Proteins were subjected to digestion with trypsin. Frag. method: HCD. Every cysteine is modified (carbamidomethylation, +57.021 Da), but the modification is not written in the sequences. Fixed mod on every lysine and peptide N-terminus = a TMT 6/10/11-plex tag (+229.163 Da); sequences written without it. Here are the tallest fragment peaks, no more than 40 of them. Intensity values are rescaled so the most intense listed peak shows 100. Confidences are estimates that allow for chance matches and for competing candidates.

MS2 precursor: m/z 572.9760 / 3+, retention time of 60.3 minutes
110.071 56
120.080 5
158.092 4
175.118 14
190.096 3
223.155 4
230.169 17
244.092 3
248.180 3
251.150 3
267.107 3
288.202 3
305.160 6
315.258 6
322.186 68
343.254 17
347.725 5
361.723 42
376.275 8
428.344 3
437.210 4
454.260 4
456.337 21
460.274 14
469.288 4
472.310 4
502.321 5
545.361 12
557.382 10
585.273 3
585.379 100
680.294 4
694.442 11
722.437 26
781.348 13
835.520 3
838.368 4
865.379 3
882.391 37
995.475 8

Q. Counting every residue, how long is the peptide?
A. 12 residues long.

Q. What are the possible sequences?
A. LLEHITTNEDFR - 99%

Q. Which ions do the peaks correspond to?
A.
  585.379 b3
  322.186 y2
  110.071 Imm-H
  361.723 b4(2+)
  882.391 y7
  722.437 b4
  456.337 b2
  230.169 cleaved tag
  343.254 b1
  175.118 y1
  781.348 y6
  694.442 a4
  557.382 a3
  995.475 y8
  315.258 a1
  305.160 y2-17
  120.080 Imm-F
  437.210 y3
  680.294 y5
  158.092 y1-17
  223.155 HI-28 internal
  428.344 a2
  251.150 HI internal
  835.520 b5
  267.107 EH internal
  244.092 NE internal

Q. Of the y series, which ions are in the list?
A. y1, y2, y3, y5, y6, y7 and y8.

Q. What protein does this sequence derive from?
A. Protein phosphatase 1B (PPM1B, O75688, Homo sapiens), residues 75 to 86; it is shared, with other genes numbering 1.

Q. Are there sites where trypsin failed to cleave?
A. None.